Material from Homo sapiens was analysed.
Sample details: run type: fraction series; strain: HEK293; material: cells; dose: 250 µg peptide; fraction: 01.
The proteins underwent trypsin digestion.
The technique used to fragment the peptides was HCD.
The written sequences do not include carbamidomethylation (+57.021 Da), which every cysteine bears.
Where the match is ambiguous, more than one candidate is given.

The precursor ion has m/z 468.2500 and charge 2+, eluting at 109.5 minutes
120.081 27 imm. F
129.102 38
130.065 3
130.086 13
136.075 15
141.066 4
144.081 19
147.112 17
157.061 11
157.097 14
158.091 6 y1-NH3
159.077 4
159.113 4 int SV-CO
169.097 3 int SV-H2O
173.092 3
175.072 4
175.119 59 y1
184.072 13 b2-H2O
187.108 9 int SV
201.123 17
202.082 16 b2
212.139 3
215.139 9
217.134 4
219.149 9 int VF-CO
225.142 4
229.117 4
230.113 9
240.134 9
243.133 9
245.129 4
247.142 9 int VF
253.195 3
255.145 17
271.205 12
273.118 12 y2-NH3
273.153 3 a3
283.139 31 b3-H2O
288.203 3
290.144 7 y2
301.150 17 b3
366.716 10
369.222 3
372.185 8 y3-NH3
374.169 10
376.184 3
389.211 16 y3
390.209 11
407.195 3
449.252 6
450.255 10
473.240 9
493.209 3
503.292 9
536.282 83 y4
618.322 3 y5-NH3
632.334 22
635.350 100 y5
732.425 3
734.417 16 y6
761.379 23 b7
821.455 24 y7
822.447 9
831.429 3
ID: [Carbamyl]-ASVVFVDR, 99%
PTMs: carbamylation on the N-terminus | Backbone bonds with an ion: 7 of 7 | Protein match: Sec1 family domain-containing protein 2 (SCFD2, Q8WU76) | Residues: 267-274 | Species: Homo sapiens | Neutral mass: 934.485 Da